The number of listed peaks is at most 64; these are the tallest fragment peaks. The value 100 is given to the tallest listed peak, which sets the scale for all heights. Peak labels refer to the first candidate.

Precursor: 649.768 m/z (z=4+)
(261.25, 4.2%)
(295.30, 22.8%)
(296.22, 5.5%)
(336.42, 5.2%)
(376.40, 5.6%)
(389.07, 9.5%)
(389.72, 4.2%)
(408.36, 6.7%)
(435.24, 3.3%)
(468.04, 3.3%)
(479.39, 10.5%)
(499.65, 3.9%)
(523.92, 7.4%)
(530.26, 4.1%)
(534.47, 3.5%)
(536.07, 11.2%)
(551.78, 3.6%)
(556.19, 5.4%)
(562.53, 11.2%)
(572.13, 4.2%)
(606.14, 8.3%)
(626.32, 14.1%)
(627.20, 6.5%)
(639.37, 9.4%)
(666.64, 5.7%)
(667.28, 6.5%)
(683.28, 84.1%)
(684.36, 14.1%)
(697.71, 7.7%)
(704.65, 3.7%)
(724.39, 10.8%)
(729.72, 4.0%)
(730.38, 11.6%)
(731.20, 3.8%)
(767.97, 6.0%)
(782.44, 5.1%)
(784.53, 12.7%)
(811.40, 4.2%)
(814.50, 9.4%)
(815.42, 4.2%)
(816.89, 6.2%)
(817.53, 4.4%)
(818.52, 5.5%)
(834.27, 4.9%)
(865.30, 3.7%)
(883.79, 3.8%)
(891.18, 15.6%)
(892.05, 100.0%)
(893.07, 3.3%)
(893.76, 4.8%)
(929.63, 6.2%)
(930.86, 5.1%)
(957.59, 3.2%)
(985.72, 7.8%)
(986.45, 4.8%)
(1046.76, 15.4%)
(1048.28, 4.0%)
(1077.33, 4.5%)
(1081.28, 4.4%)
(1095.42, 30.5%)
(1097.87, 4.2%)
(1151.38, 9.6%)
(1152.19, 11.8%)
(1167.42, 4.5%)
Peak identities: 295.30 y2 | 408.36 y3 | 479.39 y4 | 626.32 y5 | 683.28 y6 | 814.50 y7 | 929.63 y8 | 892.05 b10²⁺ | 957.59 b11²⁺ | 1095.42 b14²⁺ | 1151.38 b15²⁺ | 606.14 b6-H3PO4²⁺ | 817.53 a3 | 627.20 y5 iso1 | 684.36 y6 iso1 | 815.42 y7 iso1
Peptide: (tmt)-K(tmt)EES(ph)ES(ph)EDDDMGFALFE
P(correct): 0.99
Modifications: a TMT 6/10/11-plex tag on the N-terminus, a TMT 6/10/11-plex tag on K1, phosphorylation on S4 and phosphorylation on S6
Molecular formula: C99[13C]8H162N20[15N]2O46P2S
Cleavages seen: 7 of 16

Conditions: Organism(s): Drosophila melanogaster. Experimental condition: material: mature oocytes and activated unfertilized eggs (mixed in TMT set); extract: global proteome (high-pH reversed-phase fractions combined); mixed conditions: control and calcineurin-perturbed germline, oocyte and activated egg. Digestion of the proteins employed trypsin. Run on Orbitrap Fusion. The fragment scans are low resolution (about ±0.5 m/z).